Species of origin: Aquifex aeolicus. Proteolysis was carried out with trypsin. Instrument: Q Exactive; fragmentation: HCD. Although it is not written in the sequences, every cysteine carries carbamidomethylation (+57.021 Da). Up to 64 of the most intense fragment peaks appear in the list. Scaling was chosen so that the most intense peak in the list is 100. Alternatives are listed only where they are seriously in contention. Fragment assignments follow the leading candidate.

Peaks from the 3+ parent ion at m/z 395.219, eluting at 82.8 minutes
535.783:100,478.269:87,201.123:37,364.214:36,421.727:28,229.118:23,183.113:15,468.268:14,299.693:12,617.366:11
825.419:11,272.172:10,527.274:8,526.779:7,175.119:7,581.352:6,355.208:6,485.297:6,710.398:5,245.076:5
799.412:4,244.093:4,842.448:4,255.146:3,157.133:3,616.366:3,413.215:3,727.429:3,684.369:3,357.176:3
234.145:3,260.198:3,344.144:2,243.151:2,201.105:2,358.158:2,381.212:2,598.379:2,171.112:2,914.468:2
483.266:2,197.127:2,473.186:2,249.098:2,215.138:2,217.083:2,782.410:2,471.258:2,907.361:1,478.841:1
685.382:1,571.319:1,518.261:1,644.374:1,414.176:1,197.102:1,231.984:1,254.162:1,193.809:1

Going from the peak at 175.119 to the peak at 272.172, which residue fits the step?
The spacing of 97.053 matches proline (P), whose residue mass is 97.053.

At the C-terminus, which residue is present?
Arginine, i.e. R.

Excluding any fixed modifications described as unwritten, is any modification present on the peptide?
No, none to report.

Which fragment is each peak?
m/z 175.119: y1+ +R
m/z 272.172: y2+ +P
m/z 485.297: y4+ +GR
m/z 243.151: y4++
m/z 598.379: y5+ +L
m/z 299.693: y5++
m/z 364.214: y6++ +E
m/z 842.448: y7+ +D
m/z 421.727: y7++
m/z 478.269: y8++ +L
m/z 535.783: y9++ +D
m/z 229.118: b2+ +LD
m/z 254.162: y2-H2O+
m/z 255.146: y2-NH3+
m/z 468.268: y4-NH3+
m/z 581.352: y5-NH3+
m/z 710.398: y6-NH3+
m/z 355.208: y6-H2O++
m/z 825.419: y7-NH3+
m/z 413.215: y7-NH3++
m/z 526.779: y9-H2O++
m/z 527.274: y9-NH3++
m/z 201.123: a2+
m/z 171.112: int LG
m/z 217.083: int DE-CO
m/z 245.076: int DE
m/z 344.144: int DLD
m/z 358.158: int LDE
m/z 473.186: int DLDE

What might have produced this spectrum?
LDLDELGRPR
ID confidence: confident, 99%

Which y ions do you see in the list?
y1, y2, y4, y5, y6, y7, y8 and y9.

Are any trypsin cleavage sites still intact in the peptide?
No missed sites.

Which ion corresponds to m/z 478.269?
m/z 478.269 is labelled y8++, which refers to the last 8 residues (LDELGRPR), charge 2+.